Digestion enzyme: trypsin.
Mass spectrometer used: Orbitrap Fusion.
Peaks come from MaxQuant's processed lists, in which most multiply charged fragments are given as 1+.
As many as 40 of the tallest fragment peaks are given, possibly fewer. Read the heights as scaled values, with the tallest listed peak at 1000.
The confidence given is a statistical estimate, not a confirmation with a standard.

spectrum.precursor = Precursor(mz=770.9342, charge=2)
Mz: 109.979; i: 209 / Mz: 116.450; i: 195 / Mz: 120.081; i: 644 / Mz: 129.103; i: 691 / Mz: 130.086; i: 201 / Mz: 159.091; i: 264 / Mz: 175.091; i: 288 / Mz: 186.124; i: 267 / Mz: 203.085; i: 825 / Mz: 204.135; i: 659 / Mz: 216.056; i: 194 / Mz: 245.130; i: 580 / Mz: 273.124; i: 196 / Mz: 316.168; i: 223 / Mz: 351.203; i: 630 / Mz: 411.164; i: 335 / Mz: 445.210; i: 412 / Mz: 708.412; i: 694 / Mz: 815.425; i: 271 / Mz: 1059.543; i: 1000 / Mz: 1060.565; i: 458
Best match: MALELFKPFIFGK
Confidence: 0.99
Chemical formula: C77H117N15O16S | Monoisotopic mass: 1539.8523 Da | Explained intensity: 71% | Cleavages seen: 6 of 12 | Precursor neutral mass: 1539.854 Da
What each peak is:
y2	204.135
y3	351.203
y6	708.412
b2	203.085
b3	316.168
b4	445.210
y1-H2O	129.103
y1-NH3	130.086
y2-H2O	186.124
b9-NH3	1060.565
a2	175.091
int(PF)	245.130
Imm-F	120.081